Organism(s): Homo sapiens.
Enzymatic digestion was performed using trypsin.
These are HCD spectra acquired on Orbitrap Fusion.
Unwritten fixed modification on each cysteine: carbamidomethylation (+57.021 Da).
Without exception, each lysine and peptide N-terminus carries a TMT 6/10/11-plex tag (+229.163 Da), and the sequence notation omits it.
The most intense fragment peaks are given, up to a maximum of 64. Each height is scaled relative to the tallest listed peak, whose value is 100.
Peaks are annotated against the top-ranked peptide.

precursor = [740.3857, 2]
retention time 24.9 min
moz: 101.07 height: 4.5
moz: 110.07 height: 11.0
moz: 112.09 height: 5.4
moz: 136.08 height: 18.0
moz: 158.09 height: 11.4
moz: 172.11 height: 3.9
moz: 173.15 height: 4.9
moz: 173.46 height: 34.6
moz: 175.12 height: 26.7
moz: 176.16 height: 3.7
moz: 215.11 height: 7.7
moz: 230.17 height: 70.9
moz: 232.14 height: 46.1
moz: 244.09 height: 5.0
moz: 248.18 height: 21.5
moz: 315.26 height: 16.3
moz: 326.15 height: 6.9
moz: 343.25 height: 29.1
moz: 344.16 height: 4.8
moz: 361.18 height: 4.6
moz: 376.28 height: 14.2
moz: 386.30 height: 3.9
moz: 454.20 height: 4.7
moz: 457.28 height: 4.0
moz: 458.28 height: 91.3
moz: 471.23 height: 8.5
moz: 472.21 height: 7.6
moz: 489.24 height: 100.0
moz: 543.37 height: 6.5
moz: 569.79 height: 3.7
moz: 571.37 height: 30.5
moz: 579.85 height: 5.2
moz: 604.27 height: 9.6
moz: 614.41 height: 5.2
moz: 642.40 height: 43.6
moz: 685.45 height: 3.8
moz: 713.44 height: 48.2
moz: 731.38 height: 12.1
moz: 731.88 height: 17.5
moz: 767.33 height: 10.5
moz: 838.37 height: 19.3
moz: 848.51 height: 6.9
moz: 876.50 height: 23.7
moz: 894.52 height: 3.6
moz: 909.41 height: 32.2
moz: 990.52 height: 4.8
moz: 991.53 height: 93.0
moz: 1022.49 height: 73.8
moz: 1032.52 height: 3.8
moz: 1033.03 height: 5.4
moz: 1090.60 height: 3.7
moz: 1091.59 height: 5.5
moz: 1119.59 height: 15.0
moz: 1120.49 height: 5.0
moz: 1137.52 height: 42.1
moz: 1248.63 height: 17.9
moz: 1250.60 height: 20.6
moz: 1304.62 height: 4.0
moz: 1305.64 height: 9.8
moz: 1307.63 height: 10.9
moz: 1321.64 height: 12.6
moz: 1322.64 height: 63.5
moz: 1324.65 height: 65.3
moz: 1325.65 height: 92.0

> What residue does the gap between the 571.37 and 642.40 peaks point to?
They sit 71.03 apart, and that matches alanine (A) (residue mass 71.04).

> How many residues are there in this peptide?
Number of residues: 11.

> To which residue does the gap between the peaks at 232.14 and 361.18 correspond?
The distance between the peaks is 129.04, which fits the residue mass of glutamate (E), 129.04.

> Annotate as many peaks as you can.
immonium Q (101.07), immonium R-NH3 (112.09), immonium Y (136.08), y1-NH3 (158.09), y1 (175.12), y2-NH3 (215.11), tag ion (230.17), y2 (232.14), internal DQ (244.09), a1 (315.26), b1 (343.25), y3-NH3 (344.16), y3 (361.18), b2 (458.28), y4-H2O (471.23), y4-NH3 (472.21), y4 (489.24), a3 (543.37), b3 (571.37), y5 (604.27), a4 (614.41), b4 (642.40), a5 (685.45), b5 (713.44), precursor-H2O++ (731.38), precursor-NH3++ (731.88), y6 (767.33), y7 (838.37), a6 (848.51), b6 (876.50), y8 (909.41), b7 (991.53), y9 (1022.49), a8 (1091.59), b8 (1119.59), y10-NH3 (1120.49), y10 (1137.52), b9 (1248.63)

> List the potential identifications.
{"LDLAAYDQEGR": 0.99}

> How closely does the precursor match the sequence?
With a calculated m/z of 740.3857, the error comes to 0.0 ppm.